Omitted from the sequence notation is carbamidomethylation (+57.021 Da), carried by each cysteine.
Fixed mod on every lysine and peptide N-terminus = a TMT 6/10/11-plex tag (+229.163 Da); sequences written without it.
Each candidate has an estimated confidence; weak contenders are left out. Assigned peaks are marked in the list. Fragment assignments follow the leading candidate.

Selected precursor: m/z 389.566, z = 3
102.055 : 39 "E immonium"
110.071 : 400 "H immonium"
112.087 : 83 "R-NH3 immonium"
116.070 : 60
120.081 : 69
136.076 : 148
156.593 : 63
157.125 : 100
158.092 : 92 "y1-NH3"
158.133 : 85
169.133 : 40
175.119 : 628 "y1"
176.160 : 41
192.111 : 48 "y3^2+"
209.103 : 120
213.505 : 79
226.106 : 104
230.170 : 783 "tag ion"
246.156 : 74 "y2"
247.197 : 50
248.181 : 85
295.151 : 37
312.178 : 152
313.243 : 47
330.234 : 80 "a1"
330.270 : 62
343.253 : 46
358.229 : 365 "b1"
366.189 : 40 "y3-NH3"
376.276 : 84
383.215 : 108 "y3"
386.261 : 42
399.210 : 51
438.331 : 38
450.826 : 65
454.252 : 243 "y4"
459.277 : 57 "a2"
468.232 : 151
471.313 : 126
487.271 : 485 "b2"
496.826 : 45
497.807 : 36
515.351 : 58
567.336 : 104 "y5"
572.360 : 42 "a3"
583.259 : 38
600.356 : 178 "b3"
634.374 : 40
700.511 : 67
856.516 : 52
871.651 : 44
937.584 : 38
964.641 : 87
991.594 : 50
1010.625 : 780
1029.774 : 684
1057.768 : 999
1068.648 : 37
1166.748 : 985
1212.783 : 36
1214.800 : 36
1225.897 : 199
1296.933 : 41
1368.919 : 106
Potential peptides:
1. QELIAHAR, 99%
Modifications: only the fixed ones
Chemical formula: C48[13C]4H88N15[15N]O14
Calculated mass: 1165.6770 Da
Share of listed intensity explained: 38%
Backbone bonds with an ion: 7 of 7
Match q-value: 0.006
Taxon: Homo sapiens
Observed mass: 1165.676 Da
Stretches of unproven order: none

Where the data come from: The sample derives from Homo sapiens. Sample details: material: esophageal biopsy; multiplexed: Barrett's esophagus, paired adjacent normal and non-Barrett's control biopsies. Proteins were digested with trypsin. MS instrument: Q Exactive HF-X. Fragment peaks have been charge-reduced to 1+ wherever their charge could be determined.